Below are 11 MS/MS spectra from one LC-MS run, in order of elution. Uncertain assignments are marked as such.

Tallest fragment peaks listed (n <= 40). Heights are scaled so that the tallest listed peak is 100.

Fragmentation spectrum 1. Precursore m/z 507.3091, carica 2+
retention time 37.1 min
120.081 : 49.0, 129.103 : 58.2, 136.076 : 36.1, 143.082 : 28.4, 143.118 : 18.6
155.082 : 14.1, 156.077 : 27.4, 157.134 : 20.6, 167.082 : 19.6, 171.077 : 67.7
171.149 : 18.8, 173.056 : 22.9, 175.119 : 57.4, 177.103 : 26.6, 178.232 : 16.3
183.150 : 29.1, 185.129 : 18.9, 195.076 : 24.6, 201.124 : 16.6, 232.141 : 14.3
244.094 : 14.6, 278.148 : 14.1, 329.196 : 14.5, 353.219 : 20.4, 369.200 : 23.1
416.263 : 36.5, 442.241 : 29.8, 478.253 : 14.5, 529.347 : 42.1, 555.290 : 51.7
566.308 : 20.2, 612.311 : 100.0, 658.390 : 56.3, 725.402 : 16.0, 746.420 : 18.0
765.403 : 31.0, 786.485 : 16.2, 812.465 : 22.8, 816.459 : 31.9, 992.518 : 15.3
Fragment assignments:
157.134: a2
175.119: y1
185.129: b2
232.141: y2
416.263: y4
529.347: y5
658.390: y6
812.465: y7-NH3
Top candidate: LAK(carb)EIAIGR
Chance of being right: 0.45
Other contenders: (carb)-LAKEIAIGR, 0.45
The fragments leave the site open.
Protein match: Cartilage intermediate layer protein 2 (CILP2, Q8IUL8); Protein's organism: Homo sapiens

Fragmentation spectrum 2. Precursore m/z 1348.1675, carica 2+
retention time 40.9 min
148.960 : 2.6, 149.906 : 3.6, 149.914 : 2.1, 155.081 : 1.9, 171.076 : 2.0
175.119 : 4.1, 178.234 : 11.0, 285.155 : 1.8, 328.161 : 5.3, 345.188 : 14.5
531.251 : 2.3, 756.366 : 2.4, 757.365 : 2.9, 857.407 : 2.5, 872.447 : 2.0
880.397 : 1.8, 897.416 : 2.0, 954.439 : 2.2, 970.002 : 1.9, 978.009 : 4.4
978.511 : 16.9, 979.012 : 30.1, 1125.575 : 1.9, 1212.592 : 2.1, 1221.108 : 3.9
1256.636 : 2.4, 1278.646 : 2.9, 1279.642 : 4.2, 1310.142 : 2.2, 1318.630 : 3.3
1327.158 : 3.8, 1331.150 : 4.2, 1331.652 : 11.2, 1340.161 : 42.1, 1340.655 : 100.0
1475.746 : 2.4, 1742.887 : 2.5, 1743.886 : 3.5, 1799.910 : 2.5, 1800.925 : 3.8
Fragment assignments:
175.119: y1
328.161: y3-NH3
345.188: y3
531.251: y5
756.366: y8
857.407: y9
880.397: b10-NH3
897.416: b10
954.439: b11
978.009: y21^2+
1278.646: y14
1279.642: y14 isotope
Top candidate: QGAPGASGDRGPP(ox)GPVGPPGLTGPAGEP(ox)GR
Chance of being right: 0.35

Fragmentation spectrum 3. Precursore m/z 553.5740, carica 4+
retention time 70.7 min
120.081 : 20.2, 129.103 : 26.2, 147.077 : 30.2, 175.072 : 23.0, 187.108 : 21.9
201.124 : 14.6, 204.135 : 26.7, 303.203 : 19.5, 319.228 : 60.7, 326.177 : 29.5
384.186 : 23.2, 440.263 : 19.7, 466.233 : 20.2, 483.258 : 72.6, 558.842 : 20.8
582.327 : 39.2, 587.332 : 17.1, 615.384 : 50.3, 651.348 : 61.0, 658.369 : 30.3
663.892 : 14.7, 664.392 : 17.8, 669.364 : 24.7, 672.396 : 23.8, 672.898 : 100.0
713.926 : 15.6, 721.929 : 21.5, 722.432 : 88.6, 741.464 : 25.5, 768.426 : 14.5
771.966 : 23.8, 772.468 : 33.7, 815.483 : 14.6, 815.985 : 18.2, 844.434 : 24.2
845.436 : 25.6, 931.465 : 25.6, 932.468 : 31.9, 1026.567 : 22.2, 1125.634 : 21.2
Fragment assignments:
187.108: internal-VS
319.228: y3
384.186: internal-PTAN
466.233: b5-NH3
483.258: b5
558.842: y9^2+
582.327: b6
615.384: y10^2+
651.348: b7-H2O
663.892: y11-H2O^2+
664.392: y11-H2O^2+ isotope
669.364: b7
672.396: y18^3+
672.898: y11^2+
722.432: y12^2+
768.426: b8
771.966: y13^2+
772.468: y13^2+ isotope
815.483: y14^2+
815.985: y14^2+ isotope
Top candidate: VPTANVSVVDLTC(cam)R(+6)LEK(+4)PAK(+4)
Chance of being right: 0.85
Calculated mass: 2210.2640 Da; Protein match: Glyceraldehyde-3-phosphate dehydrogenase (GAPDH, P04406); Protein's organism: Homo sapiens; Residues the ladder does not order: V1-P2, T3-N5, T12-K17, P18-K20

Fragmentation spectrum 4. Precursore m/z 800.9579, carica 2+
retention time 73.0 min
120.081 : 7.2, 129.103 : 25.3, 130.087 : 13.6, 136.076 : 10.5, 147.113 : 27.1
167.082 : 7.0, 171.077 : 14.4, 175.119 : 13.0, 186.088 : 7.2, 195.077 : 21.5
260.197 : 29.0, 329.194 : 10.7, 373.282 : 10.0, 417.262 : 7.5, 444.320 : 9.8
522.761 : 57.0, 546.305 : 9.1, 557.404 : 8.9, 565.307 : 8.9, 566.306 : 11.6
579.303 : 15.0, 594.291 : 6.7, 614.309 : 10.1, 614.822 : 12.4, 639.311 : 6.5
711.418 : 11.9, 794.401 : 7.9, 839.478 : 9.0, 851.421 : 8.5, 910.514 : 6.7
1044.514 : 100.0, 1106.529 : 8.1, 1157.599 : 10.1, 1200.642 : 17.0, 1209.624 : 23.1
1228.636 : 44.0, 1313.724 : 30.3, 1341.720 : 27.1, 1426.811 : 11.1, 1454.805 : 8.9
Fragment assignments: no ion series assigned
Top candidate: not identified

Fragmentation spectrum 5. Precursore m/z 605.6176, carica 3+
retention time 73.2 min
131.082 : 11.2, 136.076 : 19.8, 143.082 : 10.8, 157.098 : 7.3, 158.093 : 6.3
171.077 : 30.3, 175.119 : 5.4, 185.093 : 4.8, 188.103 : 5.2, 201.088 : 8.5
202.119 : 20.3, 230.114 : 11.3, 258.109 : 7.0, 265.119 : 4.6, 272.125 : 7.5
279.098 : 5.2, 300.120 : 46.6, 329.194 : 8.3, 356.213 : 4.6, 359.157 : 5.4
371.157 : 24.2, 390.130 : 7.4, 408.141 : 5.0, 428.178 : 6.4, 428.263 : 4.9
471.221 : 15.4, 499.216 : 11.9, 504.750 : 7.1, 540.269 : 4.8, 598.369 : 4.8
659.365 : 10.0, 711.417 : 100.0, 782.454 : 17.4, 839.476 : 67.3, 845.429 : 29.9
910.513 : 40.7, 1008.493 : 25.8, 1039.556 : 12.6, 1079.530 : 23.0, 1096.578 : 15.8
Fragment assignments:
131.082: a1
136.076: Y immonium
158.093: y1-NH3
175.119: y1
202.119: a2
230.114: b2
359.157: b3
390.130: internal-EYD-H2O
408.141: internal-EYD
504.750: y8^2+
540.269: y9^2+
659.365: y5
845.429: y7
1008.493: y8
1079.530: y9
Top candidate: (cam)-TAEYDVAYGESHLFR
Chance of being right: 0.65

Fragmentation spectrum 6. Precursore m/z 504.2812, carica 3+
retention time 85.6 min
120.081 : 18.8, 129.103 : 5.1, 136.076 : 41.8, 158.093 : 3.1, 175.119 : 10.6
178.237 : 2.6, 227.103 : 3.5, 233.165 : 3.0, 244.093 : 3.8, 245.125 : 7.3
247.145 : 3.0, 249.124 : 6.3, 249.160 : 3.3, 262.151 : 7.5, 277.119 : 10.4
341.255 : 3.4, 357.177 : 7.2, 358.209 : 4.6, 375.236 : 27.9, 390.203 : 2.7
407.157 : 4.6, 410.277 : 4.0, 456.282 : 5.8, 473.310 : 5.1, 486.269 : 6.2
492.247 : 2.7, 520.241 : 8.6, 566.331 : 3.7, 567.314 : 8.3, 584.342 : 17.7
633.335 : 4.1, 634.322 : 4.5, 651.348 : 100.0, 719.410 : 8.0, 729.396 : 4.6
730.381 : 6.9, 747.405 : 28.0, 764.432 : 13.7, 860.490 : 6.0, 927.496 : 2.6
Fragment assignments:
120.081: F immonium
136.076: Y immonium
158.093: y1-NH3
175.119: y1
244.093: internal-DQ
245.125: y2-NH3
249.124: internal-FE-CO
262.151: y2
277.119: internal-FE
341.255: b3
357.177: internal-LDQ
358.209: y3-NH3
375.236: y3
390.203: internal-IFE
407.157: internal-DQY
456.282: b4
486.269: y4-H2O
520.241: internal-LDQY
566.331: b5-H2O
567.314: b5-NH3
584.342: b5
633.335: y5-H2O
634.322: y5-NH3
651.348: y5
719.410: a6
729.396: b6-H2O
730.381: b6-NH3
747.405: b6
764.432: y6
860.490: b7
927.496: y7
Top candidate: KVLDQYIFELSR
Chance of being right: 0.99
Calculated mass: 1509.8191 Da; Protein match: Vitamin D-binding protein (GC, Q3MHN5); Protein's organism: Bos taurus; Residues the ladder does not order: K1-L3, F8-E9

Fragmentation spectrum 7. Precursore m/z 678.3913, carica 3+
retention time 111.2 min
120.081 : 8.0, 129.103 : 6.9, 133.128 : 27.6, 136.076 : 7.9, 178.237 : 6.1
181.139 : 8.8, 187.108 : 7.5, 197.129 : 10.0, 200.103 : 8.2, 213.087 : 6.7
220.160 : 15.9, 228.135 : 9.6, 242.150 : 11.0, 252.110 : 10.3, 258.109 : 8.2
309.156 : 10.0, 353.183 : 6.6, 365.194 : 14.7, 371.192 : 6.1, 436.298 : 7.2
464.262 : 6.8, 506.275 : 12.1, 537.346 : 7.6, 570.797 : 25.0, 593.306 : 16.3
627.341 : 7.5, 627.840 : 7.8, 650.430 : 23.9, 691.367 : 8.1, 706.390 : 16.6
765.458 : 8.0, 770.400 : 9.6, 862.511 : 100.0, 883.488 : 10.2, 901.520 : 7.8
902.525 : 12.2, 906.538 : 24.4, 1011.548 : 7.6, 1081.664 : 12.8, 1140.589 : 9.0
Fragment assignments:
181.139: y1
252.110: b2
365.194: b3
464.262: b4
593.306: b5
691.367: b13-NH3^2+
706.390: b6
906.538: y8
Top candidate: NHLVEIPPNLPSSLVELR(+6)
Chance of being right: 0.80

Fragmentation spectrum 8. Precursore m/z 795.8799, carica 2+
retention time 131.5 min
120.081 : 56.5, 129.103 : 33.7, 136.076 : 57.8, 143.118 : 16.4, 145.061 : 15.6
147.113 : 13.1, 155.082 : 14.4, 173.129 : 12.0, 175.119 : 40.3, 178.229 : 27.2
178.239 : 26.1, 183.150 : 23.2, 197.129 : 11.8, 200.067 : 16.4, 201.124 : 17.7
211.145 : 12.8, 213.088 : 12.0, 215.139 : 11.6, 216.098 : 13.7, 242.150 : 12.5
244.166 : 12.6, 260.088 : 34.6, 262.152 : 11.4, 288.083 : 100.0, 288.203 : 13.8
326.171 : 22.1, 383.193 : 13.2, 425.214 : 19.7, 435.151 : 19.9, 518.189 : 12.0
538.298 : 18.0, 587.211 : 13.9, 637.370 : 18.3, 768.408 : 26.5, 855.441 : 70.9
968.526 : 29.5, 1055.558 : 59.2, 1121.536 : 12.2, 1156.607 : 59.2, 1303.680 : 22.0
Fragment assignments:
120.081: F immonium
136.076: Y immonium
145.061: a1
173.129: internal-SL-CO
175.119: y1
201.124: internal-SL
260.088: a2
262.152: y2
288.083: b2
425.214: y3
435.151: b3
518.189: b4-H2O
538.298: y4
637.370: y5
768.408: y6
855.441: y7
968.526: y8
1055.558: y9
1156.607: y10
1303.680: y11
Top candidate: (carb)-EDFTSLSMVLYSR
Chance of being right: 0.85
Calculated mass: 1589.7396 Da; Protein match: Vitamin D-binding protein (GC, Q3MHN5); Protein's organism: Bos taurus; Residues the ladder does not order: E1-D2

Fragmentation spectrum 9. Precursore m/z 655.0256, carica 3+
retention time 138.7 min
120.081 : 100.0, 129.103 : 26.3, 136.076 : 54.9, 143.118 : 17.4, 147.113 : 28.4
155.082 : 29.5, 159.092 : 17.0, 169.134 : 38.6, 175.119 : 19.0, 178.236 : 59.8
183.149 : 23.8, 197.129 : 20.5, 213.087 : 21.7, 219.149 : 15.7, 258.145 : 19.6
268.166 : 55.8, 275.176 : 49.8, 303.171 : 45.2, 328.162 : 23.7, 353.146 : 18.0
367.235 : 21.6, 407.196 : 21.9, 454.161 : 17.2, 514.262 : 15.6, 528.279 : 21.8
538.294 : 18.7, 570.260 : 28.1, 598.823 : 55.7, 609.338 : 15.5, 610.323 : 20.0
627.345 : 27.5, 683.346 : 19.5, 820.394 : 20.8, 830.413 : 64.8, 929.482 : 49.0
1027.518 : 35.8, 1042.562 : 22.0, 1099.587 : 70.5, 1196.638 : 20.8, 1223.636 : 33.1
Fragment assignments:
120.081: F immonium
328.162: internal-VNN
514.262: y8^2+
528.279: b5
538.294: y4
609.338: b6-H2O
610.323: b6-NH3
627.345: b6
1027.518: y8
1223.636: y10
Top candidate: ISVNNVLPVFDNLMQQK(+4)
Chance of being right: 0.70

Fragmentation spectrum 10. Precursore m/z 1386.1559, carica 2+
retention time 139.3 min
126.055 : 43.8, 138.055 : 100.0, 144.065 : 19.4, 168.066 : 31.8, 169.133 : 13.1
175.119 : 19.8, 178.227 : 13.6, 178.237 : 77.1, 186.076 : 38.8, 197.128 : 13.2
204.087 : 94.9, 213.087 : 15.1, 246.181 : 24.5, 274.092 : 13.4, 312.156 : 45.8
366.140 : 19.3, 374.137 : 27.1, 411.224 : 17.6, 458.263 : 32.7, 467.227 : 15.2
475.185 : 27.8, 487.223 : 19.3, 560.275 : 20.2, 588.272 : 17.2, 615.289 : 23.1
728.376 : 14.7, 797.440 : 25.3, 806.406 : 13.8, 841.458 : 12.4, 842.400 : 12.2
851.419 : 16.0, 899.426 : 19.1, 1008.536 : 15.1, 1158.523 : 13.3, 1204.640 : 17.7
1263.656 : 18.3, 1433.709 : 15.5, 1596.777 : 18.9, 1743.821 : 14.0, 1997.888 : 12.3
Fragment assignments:
246.181: y2
458.263: y4
475.185: b4
560.275: a5
588.272: b5
797.440: y7
1008.536: y9
1263.656: y12
Top candidate: TPM(ox)EIFVC(cam)AYFMPASPNPELPDVK picked at isotope +2
Chance of being right: 0.65
Other contenders: TP(ox)MEIFVC(cam)AYFMPASPNPELPDVK picked at isotope +2, 0.25
The fragments leave the site open.
Protein match: Vitamin D-binding protein (GC, Q3MHN5); Protein's organism: Bos taurus

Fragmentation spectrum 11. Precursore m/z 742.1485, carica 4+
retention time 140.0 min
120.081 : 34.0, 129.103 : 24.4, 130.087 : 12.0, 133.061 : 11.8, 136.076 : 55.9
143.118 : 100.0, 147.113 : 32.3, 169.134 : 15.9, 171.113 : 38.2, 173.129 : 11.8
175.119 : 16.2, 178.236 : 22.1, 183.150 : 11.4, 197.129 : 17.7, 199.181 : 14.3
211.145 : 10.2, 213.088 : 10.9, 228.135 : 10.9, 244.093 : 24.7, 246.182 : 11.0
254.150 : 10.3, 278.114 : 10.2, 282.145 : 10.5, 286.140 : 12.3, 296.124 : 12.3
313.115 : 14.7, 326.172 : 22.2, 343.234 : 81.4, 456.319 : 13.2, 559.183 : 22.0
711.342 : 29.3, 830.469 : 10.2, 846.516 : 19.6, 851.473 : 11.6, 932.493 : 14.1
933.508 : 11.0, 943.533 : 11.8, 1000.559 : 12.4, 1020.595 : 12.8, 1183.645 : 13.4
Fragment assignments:
129.103: y1-H2O
130.087: y1-NH3
136.076: Y immonium
143.118: a2
147.113: y1
169.134: internal-PV-CO
171.113: b2
183.150: internal-LP-CO
197.129: internal-PV
211.145: internal-LP
228.135: internal-NL
244.093: internal-DQ
246.182: y2
278.114: internal-YN
286.140: b3
343.234: y3
456.319: y4
846.516: y7
851.473: y23^3+
932.493: y25^3+
1183.645: y21^2+
Top candidate: AVDQSVLLM(ox)RPEAELSAATVYNLLPVK with a sodium ion in place of a proton (+21.982 Da) (unlocalised)
Chance of being right: 0.25
Other contenders: AVDQSVLLMRP(ox)EAELSAATVYNLLPVK with a sodium ion in place of a proton (+21.982 Da) (unlocalised), 0.10
The fragments leave the site open.

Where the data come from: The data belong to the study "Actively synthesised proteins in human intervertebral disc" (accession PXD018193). The sample is from Homo sapiens. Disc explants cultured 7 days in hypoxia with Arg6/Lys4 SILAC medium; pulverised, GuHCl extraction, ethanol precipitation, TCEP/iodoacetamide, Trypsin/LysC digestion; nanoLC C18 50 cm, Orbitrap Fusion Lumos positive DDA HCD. Sample conditions: material: nucleus pulposus; clinical group: adolescent idiopathic scoliosis (young, non-degenerated); treatment: ex vivo explant culture with heavy arginine and lysine in hypoxia (1% oxygen); time: 7 days; medium: arginine- and lysine-free alpha-MEM with 10% dialysed FBS, Arg6 and Lys4. Proteins were digested with trypsin. MS instrument: Orbitrap Fusion Lumos | fragmentation: HCD.